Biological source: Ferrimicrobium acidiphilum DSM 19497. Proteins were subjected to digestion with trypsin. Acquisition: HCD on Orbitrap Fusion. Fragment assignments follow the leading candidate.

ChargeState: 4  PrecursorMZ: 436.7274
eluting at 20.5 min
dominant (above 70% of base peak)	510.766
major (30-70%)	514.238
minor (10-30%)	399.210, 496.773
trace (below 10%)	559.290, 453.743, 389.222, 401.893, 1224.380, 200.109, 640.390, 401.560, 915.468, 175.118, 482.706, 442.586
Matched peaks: 510.766 (b9++), 514.238 (y4), 399.210 (y3), 559.290 (b10++), 453.743 (b8++), 389.222 (b7++), 200.109 (y3++), 175.118 (y1)
Hits:
1. LRLEGAHENPIDSHR [almost certain]
Mods: none | Calculated monoisotopic mass: 1742.8812 Da | Explained intensity: 80% | Backbone bonds with an ion: 7 of 14 | Source protein: HTH-type transcriptional regulator IscR (iscR, A0A0D8FUL1) | Protein positions: 138-152 | Species: Ferrimicrobium acidiphilum | Measured neutral mass: 1742.880 Da | Peptide ends: one end was not made by the enzyme | Order not fixed by the main ion series: L1-H7, S13-H14